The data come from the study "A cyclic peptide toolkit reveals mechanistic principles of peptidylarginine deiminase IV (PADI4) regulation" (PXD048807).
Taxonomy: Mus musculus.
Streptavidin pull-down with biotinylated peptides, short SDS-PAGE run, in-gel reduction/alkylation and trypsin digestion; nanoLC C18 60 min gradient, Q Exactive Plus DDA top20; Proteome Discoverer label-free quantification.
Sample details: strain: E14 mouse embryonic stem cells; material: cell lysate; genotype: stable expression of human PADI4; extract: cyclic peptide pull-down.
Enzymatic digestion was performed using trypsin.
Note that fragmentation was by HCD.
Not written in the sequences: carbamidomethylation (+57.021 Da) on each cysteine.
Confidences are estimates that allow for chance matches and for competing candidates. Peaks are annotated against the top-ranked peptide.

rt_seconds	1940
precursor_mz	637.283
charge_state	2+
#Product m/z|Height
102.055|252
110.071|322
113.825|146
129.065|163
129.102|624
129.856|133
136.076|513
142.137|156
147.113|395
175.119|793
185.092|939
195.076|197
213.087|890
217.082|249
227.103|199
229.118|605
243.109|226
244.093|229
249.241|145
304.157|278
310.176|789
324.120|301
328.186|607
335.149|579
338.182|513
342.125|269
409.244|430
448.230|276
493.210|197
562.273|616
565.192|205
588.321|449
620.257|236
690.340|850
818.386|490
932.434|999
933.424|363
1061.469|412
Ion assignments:
* 175.119 = y1
* 335.149 = y2
* 448.230 = y3
* 562.273 = y4
* 690.340 = y5
* 818.386 = y6
* 932.434 = y7
* 1061.469 = y8
* 213.087 = b2
* 342.125 = b3
* 195.076 = b2-H2O
* 324.120 = b3-H2O
* 185.092 = a2
* 227.103 = internal PE
* 243.109 = internal NQ
* 244.093 = internal EN
* 102.055 = imm E
Call: DPENQQNLCR - 0.99
Calculated monoisotopic mass: 1272.5517 Da; Share of listed intensity explained: 53%; Bonds covered: 8 of 9; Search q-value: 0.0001; Source protein: single-stranded DNA cytosine deaminase (Apobec3, B9ZZS2); Location: 136-145; Precursor neutral mass: 1272.551 Da